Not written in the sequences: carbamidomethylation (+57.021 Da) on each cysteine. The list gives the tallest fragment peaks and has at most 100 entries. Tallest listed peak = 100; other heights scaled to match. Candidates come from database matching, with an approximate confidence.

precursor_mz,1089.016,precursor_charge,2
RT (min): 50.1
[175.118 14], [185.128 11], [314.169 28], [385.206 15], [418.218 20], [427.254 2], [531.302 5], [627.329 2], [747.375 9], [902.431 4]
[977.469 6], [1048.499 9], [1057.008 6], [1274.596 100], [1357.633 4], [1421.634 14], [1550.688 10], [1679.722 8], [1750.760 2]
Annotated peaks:
| m/z | ion |
|---|---|
| 1274.596 | y11 |
| 314.169 | b3 |
| 418.218 | y3 |
| 385.206 | internal AELA |
| 175.118 | y1 |
| 1421.634 | y12 |
| 185.128 | b2 |
| 1550.688 | y13 |
| 1048.499 | y9 |
| 747.375 | y6 |
| 1679.722 | y14 |
| 1057.008 | parent-CH4SO++ |
| 977.469 | y8 |
| 531.302 | y4 |
| 1357.633 | y12-CH4SO |
| 1750.760 | y15 |
| 627.329 | b6 |
| 427.254 | b4 |
Assignment: IAELAEEM[Oxidation]PEATESEIGWR 90%
PTMs: oxidation on M8
Calculated mass: 2175.9994 Da
Intensity explained: 98%

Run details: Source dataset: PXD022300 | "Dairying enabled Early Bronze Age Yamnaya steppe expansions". Sample conditions: organism: Homo sapiens; material: dental calculus (ancient). Protease used: trypsin. The experiment used Q Exactive HF as its mass spectrometer.